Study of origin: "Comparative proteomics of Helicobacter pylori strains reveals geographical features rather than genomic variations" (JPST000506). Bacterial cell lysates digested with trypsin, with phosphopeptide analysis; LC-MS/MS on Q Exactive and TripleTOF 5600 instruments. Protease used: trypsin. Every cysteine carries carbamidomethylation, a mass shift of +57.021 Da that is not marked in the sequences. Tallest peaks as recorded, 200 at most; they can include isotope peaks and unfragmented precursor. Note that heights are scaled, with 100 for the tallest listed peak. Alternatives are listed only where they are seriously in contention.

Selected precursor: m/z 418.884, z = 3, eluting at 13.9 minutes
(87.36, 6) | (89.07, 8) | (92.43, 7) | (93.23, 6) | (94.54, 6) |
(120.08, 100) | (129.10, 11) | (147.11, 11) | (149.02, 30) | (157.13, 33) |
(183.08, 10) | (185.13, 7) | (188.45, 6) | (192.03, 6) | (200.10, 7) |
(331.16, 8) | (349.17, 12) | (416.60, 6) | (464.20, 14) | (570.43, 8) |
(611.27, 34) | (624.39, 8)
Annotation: imm. F (120.08); y1-H2O (129.10); y1 (147.11); a2 (157.13); b2 (185.13); internal AQ (200.10); y3 (349.17); y4 (464.20); y5 (611.27)
Candidate: ALAQFLFDSDK, probability 99%
Mods: none
Formula: C58H87N13O18
Calculated monoisotopic mass: 1253.6292 Da
Matched intensity: 66%
Source protein: Chaperone protein ClpB (clpB, P71404)
Location: 617-627
Taxon: Helicobacter pylori
Residues whose order the peaks leave open: A1-L2, A3-L6, S9-D10